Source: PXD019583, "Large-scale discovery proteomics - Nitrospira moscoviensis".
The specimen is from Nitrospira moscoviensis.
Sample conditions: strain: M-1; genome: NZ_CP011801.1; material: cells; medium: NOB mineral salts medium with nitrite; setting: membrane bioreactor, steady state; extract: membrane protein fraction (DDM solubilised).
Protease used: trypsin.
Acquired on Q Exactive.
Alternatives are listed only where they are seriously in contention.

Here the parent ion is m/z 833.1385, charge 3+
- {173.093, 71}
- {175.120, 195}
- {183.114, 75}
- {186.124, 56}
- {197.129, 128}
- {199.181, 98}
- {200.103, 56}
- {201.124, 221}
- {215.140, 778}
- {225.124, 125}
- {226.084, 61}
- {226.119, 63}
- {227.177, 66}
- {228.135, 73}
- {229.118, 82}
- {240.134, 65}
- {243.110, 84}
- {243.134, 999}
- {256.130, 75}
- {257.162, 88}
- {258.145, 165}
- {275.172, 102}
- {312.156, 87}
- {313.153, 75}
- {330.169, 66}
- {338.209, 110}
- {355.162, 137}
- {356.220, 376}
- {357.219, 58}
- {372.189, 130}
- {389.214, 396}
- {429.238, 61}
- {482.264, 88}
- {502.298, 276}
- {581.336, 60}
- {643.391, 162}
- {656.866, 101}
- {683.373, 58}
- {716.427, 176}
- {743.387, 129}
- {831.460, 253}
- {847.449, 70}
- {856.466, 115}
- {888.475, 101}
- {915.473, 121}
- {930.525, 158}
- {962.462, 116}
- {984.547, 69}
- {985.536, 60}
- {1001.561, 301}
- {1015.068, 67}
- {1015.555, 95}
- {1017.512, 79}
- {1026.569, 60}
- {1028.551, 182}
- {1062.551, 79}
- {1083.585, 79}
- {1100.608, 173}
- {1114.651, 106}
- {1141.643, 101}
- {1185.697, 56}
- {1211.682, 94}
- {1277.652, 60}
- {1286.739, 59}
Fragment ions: y2 at 275.172, y3 at 389.214, y4 at 502.298, y6 at 716.427, y7 at 831.460, y8 at 930.525, y9 at 1001.561, y10 at 1114.651, y11 at 1185.697, y12 at 1286.739, y19²⁺ at 1015.068, b2 at 243.134, b3 at 356.220, b9 at 1026.569, b10 at 1083.585, b11 at 1211.682, b12²⁺ at 656.866, y2-H2O at 257.162, y2-NH3 at 258.145, y3-NH3 at 372.189, y9-NH3 at 984.547, b2-H2O at 225.124, b3-H2O at 338.209, b13-H2O²⁺ at 683.373, a2 at 215.140, int(TA) at 173.093, int(GK) at 186.124, int(LI-CO) at 199.181, int(LI) at 227.177, int(IN) at 228.135, int(NQ) at 243.110, int(DTI-H2O) at 312.156, int(DTI) at 330.169, int(VDTI) at 429.238
Interpretation: ELIIGDRQTGKTAIAVDTIINQK, probability 99%
Backbone bonds with an ion: 15 of 22
Source protein: ATP synthase subunit alpha (atpA, A0A0K2G725)
Position in protein: 165-187
Protein's organism: Nitrospira moscoviensis
Neutral mass: 2496.394 Da
Order not fixed by the main ion series: E1-L2, G5-T9, T18-I19, Q22-K23